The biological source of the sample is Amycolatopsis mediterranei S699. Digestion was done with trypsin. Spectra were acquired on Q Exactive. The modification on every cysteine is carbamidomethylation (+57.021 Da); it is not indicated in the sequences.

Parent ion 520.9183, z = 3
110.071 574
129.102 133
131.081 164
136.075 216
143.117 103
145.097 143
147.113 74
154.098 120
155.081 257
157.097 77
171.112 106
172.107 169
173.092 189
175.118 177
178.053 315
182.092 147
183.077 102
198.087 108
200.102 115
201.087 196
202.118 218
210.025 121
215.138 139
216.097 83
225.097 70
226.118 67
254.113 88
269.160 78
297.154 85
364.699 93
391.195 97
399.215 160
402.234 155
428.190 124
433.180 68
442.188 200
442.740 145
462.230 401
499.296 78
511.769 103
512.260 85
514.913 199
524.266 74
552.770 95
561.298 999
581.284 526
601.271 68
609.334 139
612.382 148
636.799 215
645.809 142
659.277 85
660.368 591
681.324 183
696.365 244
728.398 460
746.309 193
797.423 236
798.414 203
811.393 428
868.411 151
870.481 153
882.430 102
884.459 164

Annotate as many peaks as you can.
y3 +TRD = 391.195, y4 +A = 462.230, y5 +V = 561.298, y6 +V = 660.368, y7 +H = 797.423, y7^2 = 399.215, y8 +S = 884.459, y8^2 = 442.740, y9^2 +Y = 524.266, y10^2 +G = 552.770, y11^2 +G = 581.284, y12^2 +E = 645.809, y13^2 +A = 681.324, b2 +QA = 200.102, y12-18^2 = 636.799, b2-18 = 182.092, b2-17 = 183.077, b3-17 = 254.113, b7-18 = 659.277, b8-18 = 746.309, b9-18^2 = 442.188, a2 = 172.107, p-18^3 = 514.913, VA-28 internal = 143.117, AT-28 internal = 145.097, AT-18 internal = 155.081, VA internal = 171.112, AT internal = 173.092, AE internal = 201.087, SH internal = 225.097, imm H = 110.071, imm Y = 136.075

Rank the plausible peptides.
{"QAAEGGYSHVVATRD": "99%"}